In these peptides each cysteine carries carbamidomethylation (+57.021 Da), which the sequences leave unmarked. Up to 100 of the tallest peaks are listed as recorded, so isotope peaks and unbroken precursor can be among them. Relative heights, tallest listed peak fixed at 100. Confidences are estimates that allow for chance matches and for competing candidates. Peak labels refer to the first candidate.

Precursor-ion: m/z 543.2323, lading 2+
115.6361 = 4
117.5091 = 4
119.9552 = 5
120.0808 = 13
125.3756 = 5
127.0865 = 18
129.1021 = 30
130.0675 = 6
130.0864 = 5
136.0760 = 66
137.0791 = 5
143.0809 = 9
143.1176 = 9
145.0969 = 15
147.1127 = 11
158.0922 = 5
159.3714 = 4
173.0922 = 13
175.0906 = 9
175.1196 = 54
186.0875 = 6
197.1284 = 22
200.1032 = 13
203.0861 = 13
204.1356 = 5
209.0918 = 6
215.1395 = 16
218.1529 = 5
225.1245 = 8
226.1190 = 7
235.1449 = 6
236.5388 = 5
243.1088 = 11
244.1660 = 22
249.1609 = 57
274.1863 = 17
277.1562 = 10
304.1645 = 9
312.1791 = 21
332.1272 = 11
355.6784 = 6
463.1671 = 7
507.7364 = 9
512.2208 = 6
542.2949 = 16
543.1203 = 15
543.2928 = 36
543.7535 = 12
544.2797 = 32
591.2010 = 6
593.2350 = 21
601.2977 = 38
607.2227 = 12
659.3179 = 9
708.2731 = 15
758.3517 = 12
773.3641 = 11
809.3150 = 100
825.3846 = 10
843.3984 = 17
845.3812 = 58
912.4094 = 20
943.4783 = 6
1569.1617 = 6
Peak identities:
- y1, 175.1196
- y2, 304.1645
- y4, 593.2350
- y5, 708.2731
- y6, 809.3150
- b2, 277.1562
- y1-NH3, 158.0922
- a2, 249.1609
- immonium Y, 136.0760
- immonium Y M+1, 137.0791
Hits:
  YITDCEER - 99%
Error: +0.5 ppm | Cleavages seen: 5 of 7 | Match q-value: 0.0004 | Observed mass: 1084.450 Da | Order not fixed by the main ion series: Y1-I2, C5-E6

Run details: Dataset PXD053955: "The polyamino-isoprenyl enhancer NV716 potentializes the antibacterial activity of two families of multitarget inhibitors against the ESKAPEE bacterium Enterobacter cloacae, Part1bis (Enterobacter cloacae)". In terms of species, the sample is from Enterobacter cloacae. The sample: strain: ATCC 23355; material: cell lysate; extract: streptavidin enrichment of click-labelled proteins. The peptides come from proteins digested with trypsin. Instrument | Q Exactive Plus. Note that fragments of known charge are reported as if singly charged.